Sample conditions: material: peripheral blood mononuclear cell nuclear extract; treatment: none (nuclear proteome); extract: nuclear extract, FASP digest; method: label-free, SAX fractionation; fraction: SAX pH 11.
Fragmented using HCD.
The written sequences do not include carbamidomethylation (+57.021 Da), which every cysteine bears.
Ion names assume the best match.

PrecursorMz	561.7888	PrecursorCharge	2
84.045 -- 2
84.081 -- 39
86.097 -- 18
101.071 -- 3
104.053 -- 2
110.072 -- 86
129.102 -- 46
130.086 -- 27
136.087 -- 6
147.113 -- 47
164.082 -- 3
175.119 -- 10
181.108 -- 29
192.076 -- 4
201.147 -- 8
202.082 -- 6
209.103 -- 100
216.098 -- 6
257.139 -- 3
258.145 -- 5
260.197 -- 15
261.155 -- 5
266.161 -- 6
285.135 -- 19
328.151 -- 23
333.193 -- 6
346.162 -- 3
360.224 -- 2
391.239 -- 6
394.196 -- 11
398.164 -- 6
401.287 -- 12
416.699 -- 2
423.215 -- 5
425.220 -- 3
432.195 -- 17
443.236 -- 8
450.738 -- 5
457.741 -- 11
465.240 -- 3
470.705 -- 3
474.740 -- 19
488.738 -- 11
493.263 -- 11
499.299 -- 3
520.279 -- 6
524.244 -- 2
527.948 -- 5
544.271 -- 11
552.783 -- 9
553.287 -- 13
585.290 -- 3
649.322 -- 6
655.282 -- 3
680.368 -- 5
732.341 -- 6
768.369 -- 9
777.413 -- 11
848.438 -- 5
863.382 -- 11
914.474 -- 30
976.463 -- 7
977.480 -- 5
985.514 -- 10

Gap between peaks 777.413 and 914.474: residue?
Measured gap 137.061 versus residue mass 137.059: a match to histidine (H).

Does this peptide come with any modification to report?
No modifications to list.

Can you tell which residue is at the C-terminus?
Residue: lysine (K).

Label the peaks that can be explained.
y1 +K: 147.113
y2 +I: 260.197
y3 +M: 391.239
y4 +E: 520.279
y5 +E: 649.322
y6 +K: 777.413
y7 +H: 914.474
y7^2+: 457.741
y8 +A: 985.514
y8^2+: 493.263
b2 +HA: 209.103
b3 +H: 346.162
b6 +KEE: 732.341
b7 +M: 863.382
b7^2+: 432.195
b8 +I: 976.463
b8^2+: 488.738
y1-18: 129.102
y1-17: 130.086
b3-18: 328.151
b5-18: 585.290
a2: 181.108
p-18^2+: 552.783
int. KE: 258.145
int. HK: 266.161
int. HKEE: 524.244
immonium E-18: 84.045
immonium K-17: 84.081
immonium L/I: 86.097
immonium M: 104.053
immonium H: 110.072

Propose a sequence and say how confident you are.
HAHKEEMIK - confident, 99%

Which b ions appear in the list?
b2, b3, b6, b7 and b8.

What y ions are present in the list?
y1, y2, y3, y4, y5, y6, y7 and y8.

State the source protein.
Cytokine-like nuclear factor N-PAC (GLYR1, Q49A26), residues 64 to 72.